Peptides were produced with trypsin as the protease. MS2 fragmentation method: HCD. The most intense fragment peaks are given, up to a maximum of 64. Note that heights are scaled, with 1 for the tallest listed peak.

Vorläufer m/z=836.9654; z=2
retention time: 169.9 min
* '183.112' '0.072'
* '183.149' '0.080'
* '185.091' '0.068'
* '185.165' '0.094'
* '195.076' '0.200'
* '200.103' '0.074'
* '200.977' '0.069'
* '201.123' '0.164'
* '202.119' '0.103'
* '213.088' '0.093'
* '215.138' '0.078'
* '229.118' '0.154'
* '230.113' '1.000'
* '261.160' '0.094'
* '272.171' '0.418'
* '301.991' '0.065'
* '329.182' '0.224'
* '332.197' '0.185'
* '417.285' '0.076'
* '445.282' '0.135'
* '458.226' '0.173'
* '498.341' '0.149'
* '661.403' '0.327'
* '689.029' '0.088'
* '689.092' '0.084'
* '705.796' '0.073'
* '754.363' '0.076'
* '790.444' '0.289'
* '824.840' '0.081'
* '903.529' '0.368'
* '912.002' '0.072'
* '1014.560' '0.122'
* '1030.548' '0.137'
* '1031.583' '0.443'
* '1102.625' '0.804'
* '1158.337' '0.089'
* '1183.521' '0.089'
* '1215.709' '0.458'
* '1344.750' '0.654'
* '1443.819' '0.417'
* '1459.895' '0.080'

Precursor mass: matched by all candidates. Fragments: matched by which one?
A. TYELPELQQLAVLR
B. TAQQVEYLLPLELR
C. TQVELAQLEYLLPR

Final answer: C, TQVELAQLEYLLPR. For the b and y ions, the match counts are 0 for A, 0 for B and 13 for C.

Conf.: 99%
Fragment annotation: [(200.10, "int AQ"), (201.12, "int VE-CO"), (202.12, "a2"), (213.09, "b2-NH3"), (229.12, "int VE"), (230.11, "b2"), (272.17, "y2"), (329.18, "b3"), (458.23, "b4"), (498.34, "y4"), (661.40, "y5"), (790.44, "y6"), (903.53, "y7"), (1014.56, "y8-NH3"), (1031.58, "y8"), (1102.63, "y9"), (1215.71, "y10"), (1344.75, "y11"), (1443.82, "y12")]